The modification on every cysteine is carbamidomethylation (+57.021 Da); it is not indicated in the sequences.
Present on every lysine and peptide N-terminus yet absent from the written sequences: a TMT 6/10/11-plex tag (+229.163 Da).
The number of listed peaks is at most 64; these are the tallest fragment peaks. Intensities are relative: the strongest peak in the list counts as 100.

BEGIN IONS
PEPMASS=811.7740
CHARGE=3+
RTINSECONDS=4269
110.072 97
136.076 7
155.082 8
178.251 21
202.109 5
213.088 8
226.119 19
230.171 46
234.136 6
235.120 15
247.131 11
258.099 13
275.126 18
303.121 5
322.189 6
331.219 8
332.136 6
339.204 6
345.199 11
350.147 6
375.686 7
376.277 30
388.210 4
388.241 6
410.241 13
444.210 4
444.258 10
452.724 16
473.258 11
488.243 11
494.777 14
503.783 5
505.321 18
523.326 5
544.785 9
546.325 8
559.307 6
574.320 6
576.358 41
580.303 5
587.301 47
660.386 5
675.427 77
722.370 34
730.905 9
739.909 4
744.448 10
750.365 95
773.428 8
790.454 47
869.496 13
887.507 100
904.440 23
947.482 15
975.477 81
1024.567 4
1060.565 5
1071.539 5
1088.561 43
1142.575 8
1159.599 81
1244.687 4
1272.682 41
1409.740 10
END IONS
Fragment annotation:
imm. H	110.072
imm. Y	136.076
internal PG	155.082
internal PN[+0.9840]	213.088
internal PGA	226.119
cleaved tag	230.171
internal HP	235.120
internal HH-28	247.131
internal HH	275.126
internal AIH	322.189
internal PGAI	339.204
b1	345.199
internal HPN[+0.9840]	350.147
y1	376.277
internal IHH	388.210
internal PGAIA	410.241
y6^2	444.258
b2	473.258
y7-18^2	503.783
y2	505.321
internal PGAIAI	523.326
a3	559.307
y3	576.358
b3	587.301
y4	675.427
a4	722.370
b4	750.365
y5-17	773.428
y5	790.454
y6-18	869.496
y6	887.507
b6	904.440
a7	947.482
b7	975.477
y7	1024.567
a8	1060.565
b8-17	1071.539
b8	1088.561
b9-17	1142.575
b9	1159.599
a10	1244.687
b10	1272.682
b11	1409.740
Sequence: DQNYPGAIAIHHPN[+0.9840]VAEK
Reliability: 99%
Mods: deamidation on N14
Formula: C103[13C]8H171N27[15N]2O32
Calculated mass: 2432.2854 Da
Precursor mass error: +6.1 ppm
Intensity explained: 87%
Backbone bonds with an ion: 16 of 17
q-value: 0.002
Protein: Protease 1 (P15636)
Position in protein: 343-360
Observed mass: 2432.300 Da
Residues the ladder does not order: P5-G6

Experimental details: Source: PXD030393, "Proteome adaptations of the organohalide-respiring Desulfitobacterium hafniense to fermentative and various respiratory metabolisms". Sample origin: Desulfitobacterium hafniense DCB-2. The sample: strain: DCB-2; material: cells; extract: OFF-Gel peptide fraction; fraction: 04. Protein digestion was performed with trypsin. Instrument used: Orbitrap Fusion Lumos. Fragmentation used: HCD.